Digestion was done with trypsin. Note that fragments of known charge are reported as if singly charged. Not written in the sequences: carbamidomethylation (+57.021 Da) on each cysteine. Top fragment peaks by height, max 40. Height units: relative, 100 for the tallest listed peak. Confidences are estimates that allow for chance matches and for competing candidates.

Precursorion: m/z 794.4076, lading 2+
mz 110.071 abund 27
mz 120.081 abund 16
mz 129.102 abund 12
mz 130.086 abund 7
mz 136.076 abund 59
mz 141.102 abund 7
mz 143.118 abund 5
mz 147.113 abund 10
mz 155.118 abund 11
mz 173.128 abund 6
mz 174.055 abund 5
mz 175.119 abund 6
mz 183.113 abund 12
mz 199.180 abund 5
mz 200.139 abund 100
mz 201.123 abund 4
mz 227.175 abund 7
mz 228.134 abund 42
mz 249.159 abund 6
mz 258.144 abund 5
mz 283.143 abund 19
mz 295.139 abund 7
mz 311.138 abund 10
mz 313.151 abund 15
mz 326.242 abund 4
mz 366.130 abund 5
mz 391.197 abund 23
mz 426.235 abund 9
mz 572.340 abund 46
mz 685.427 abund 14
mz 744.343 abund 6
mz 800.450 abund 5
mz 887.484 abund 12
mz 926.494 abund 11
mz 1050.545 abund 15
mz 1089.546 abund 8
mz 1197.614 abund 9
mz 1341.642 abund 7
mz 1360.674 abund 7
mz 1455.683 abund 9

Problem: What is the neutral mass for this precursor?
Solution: 1586.801 Da, where the mass equals 2 times (m/z − 1.00728).

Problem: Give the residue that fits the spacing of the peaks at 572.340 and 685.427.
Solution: Measured gap 113.087 versus residue mass 113.084: a match to leucine or isoleucine (L/I).

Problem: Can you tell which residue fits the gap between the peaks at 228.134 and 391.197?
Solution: The match is tyrosine (Y): gap 163.063, residue mass 163.063.

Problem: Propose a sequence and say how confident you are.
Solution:
  NIYFYSDLPSQLK (confidence 0.90)
  NIYFYSDIPSQLK (confidence 0.10)
These differ only by I and L, which have the same mass.

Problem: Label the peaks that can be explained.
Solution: immonium F at 120.081, y(1)-H2O at 129.102, y(1)-NH3 at 130.086, immonium Y at 136.076, y(1) at 147.113, a(2) at 200.139, b(2) at 228.134, int(YF-CO) at 283.143, int(PSQ-H2O) at 295.139, int(YF) at 311.138, int(PSQ) at 313.151, int(YSD) at 366.130, b(3) at 391.197, int(LPSQ) at 426.235, y(5) at 572.340, y(6) at 685.427, y(7) at 800.450, y(8) at 887.484, y(9) at 1050.545, y(10) at 1197.614, y(11) at 1360.674

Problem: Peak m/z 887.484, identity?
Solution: The m/z 887.484 peak is y(8), meaning the last 8 residues (SDLPSQLK), charge 1+.

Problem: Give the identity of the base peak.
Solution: The signal at m/z 200.139 corresponds to a(2), namely the first 2 residues (NI), charge 1+, minus CO.

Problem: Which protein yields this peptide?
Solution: Huntingtin (LOC118270753, A0A9R0DVC5, Spodoptera frugiperda), residues 936 to 948 (shared; other genes: 1).

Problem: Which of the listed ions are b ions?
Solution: b2 and b3.